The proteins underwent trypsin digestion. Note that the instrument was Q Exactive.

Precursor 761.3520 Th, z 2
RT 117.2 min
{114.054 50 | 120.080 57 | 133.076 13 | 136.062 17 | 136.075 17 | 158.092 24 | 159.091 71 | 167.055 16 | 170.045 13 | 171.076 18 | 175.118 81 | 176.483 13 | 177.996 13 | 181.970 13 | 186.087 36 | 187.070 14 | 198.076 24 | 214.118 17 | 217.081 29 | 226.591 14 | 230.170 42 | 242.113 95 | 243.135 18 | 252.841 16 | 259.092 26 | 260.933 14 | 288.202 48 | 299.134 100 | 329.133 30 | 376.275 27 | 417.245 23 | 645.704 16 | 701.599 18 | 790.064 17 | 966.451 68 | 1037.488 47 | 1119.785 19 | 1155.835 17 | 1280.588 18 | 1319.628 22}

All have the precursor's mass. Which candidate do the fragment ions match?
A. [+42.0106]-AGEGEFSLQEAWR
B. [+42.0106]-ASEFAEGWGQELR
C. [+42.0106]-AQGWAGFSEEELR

C fits best.

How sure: 99%
What each peak is:
299.13 → b3
242.11 → b2
175.12 → y1
159.09 → immonium W
966.45 → y8
120.08 → immonium F
114.05 → b1
288.20 → y2
1037.49 → y9
186.09 → QG internal
217.08 → SE internal
259.09 → EE internal
158.09 → y1-NH3
417.25 → y3
1280.59 → y11
243.14 → EL internal
214.12 → a2